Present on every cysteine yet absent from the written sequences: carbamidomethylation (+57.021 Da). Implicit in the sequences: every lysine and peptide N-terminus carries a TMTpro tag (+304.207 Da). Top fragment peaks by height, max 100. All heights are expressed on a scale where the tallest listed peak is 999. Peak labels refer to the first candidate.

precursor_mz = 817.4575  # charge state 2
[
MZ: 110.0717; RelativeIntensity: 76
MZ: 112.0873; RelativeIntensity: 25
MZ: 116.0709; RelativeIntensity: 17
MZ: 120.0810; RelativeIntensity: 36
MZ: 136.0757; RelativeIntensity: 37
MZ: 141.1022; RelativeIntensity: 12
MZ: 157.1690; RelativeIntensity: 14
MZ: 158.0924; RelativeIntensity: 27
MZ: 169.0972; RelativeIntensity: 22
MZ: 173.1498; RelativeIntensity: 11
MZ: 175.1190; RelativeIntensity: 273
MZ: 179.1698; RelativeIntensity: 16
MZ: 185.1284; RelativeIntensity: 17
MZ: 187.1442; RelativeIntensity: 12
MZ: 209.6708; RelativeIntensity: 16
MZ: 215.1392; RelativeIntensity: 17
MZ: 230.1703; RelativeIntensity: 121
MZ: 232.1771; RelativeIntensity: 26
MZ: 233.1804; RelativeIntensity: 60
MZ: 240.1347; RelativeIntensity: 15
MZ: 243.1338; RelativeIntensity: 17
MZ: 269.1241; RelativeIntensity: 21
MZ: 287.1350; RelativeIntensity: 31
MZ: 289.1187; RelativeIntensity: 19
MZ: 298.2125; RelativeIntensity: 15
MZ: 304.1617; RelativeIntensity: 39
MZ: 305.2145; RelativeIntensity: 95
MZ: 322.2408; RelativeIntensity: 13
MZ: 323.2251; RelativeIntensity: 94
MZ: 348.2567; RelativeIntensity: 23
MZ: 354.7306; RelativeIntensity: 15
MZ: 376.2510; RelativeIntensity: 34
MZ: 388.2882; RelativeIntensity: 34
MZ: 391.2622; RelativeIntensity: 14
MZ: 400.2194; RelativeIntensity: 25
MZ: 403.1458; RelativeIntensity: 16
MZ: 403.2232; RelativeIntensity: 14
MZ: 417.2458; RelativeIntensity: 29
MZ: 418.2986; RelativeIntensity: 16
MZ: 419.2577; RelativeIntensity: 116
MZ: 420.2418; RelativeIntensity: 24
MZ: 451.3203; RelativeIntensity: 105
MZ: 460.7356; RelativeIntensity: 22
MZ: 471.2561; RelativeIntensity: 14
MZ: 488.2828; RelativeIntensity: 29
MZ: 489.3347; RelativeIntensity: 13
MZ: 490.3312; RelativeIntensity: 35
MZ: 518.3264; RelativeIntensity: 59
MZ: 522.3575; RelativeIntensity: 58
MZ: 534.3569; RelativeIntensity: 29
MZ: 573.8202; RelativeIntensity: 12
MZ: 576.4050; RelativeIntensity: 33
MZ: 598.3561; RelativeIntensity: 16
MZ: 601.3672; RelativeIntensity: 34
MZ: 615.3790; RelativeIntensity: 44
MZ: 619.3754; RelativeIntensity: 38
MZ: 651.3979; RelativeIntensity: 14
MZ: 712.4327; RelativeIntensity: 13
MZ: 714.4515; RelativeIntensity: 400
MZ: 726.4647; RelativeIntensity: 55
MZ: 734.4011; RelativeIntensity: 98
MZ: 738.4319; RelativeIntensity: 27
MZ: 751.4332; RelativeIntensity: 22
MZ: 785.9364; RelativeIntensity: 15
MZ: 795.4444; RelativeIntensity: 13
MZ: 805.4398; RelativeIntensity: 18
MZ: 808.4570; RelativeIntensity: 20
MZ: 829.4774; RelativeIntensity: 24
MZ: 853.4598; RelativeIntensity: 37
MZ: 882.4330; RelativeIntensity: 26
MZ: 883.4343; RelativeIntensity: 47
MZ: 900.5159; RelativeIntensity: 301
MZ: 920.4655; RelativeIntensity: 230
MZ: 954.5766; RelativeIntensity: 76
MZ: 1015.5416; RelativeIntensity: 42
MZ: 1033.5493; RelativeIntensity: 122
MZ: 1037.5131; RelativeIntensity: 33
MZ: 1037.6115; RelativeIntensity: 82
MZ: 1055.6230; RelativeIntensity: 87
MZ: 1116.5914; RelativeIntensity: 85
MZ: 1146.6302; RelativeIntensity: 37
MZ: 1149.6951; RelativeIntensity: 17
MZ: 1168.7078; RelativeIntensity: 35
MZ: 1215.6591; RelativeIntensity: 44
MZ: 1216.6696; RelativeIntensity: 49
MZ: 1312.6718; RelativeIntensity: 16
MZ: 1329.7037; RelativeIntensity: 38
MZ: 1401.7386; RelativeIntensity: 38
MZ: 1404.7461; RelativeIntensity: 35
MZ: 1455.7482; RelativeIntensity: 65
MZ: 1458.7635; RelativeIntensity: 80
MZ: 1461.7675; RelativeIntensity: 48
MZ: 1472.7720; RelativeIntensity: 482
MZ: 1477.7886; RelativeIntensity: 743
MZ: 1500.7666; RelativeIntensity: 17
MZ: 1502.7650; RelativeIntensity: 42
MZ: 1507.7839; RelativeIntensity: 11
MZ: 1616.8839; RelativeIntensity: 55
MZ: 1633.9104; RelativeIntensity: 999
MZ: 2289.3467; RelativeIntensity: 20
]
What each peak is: 175.1190 -> y1 +R; 304.1617 -> y2 +E; 417.2458 -> y3 +L; 488.2828 -> y4 +A; 601.3672 -> y5 +L; 714.4515 -> y6 +I; 829.4774 -> y7 +D; 900.5159 -> y8 +A; 1015.5416 -> y9 +D; 1116.5914 -> y10 +T; 1215.6591 -> y11 +V; 419.2577 -> b1 +N; 518.3264 -> b2 +V; 619.3754 -> b3 +T; 734.4011 -> b4 +D; 805.4398 -> b5 +A; 920.4655 -> b6 +D; 1033.5493 -> b7 +I; 1146.6302 -> b8 +L; 158.0924 -> y1-NH3; 287.1350 -> y2-NH3; 400.2194 -> y3-NH3; 471.2561 -> y4-NH3; 391.2622 -> a1; 490.3312 -> a2; 808.4570 -> precursor-H2O^2; 1633.9104 -> precursor; 298.2125 -> int. ILA; 403.1458 -> int. TDAD; 112.0873 -> imm(R-NH3); 305.2145 -> whole tag; 1216.6696 -> y11 M+1
Proposed peptide: NVTDADILALER (firm, 99%)
Mods: only the fixed ones; Formula: C64[13C]7H121N17[15N]2O24; Matched intensity: 49%; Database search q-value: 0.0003; Observed mass: 1632.900 Da

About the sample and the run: The material is from Python bivittatus. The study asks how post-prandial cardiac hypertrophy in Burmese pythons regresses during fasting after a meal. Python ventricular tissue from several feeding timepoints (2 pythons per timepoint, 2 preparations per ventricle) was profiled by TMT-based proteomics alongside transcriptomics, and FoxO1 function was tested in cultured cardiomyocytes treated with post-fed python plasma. Recorded for this sample: material: heart ventricle tissue; mixed: pooled feeding timepoints (TMT multiplex). Peptides were generated by digestion with trypsin. The spectra were recorded on Q Exactive HF-X. Processing: isotope clusters collapsed and converted to charge 1; other peaks left as measured.